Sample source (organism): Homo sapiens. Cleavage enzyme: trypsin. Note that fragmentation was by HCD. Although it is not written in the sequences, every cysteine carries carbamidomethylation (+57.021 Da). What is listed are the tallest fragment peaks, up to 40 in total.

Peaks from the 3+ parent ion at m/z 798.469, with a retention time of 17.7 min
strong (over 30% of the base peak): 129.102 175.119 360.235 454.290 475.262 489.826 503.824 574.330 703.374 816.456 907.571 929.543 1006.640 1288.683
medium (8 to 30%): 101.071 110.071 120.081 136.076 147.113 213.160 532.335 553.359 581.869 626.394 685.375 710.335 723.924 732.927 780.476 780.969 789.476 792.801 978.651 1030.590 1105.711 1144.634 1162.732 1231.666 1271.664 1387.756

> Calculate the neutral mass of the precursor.
2392.385 Da, where the mass equals 3 times (m/z − 1.00728).

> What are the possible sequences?
IKDRLPLAVVGSNTIIEVN(deam)GKR, 98%

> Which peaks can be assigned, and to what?
175.119: y1, 360.235: y3, 454.290: b8 2+, 475.262: y4, 503.824: b9 2+, 553.359: b10 2+, 574.330: y5, 581.869: b11 2+, 626.394: b5, 703.374: y6, 723.924: b14-H2O 2+, 732.927: b14 2+, 789.476: b15 2+, 816.456: y7, 907.571: b8, 929.543: y8, 978.651: a9, 1006.640: b9, 1030.590: y9, 1105.711: b10, 1144.634: y10, 1162.732: b11, 1231.666: y11, 1271.664: y12-NH3, 1288.683: y12, 1387.756: y13

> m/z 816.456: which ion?
The peak at m/z 816.456 is y7: the last 7 residues (IEVNGKR), charge 1+.

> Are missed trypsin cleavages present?
3 missed, following K2, R4 and K21.

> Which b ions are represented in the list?
b5, b8, b9, b10, b11, b14 and b15.